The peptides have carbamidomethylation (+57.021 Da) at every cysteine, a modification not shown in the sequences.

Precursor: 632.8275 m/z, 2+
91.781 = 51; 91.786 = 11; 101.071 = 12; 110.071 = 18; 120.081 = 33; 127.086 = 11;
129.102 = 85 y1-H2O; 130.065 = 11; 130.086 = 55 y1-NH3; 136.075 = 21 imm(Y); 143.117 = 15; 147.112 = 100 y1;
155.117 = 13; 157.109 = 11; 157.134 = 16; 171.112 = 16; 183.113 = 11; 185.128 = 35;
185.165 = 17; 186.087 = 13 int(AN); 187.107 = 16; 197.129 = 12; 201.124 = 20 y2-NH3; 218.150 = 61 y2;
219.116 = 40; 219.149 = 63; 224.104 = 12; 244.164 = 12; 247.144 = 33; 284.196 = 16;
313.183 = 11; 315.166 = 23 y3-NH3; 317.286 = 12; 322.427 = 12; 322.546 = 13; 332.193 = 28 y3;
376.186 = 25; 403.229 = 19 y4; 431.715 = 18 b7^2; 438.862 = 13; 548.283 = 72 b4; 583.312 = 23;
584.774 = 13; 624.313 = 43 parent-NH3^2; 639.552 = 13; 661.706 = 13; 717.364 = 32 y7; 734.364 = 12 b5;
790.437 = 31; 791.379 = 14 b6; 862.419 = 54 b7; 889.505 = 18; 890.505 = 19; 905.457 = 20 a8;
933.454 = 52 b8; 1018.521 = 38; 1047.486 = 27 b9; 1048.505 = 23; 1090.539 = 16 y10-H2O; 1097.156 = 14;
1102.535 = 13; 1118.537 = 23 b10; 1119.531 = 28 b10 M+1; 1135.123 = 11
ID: RYLDWGAANAK
Conf.: 99%
Precursor mass error: +3.5 ppm; Cleavages seen: 7 of 10; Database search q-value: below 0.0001; Organism: Mus musculus

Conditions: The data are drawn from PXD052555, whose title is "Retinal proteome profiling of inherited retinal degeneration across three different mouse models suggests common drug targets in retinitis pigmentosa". This one is from Mus musculus. The proteins had been digested by trypsin. Spectra were acquired by HCD fragmentation; the instrument was Q Exactive.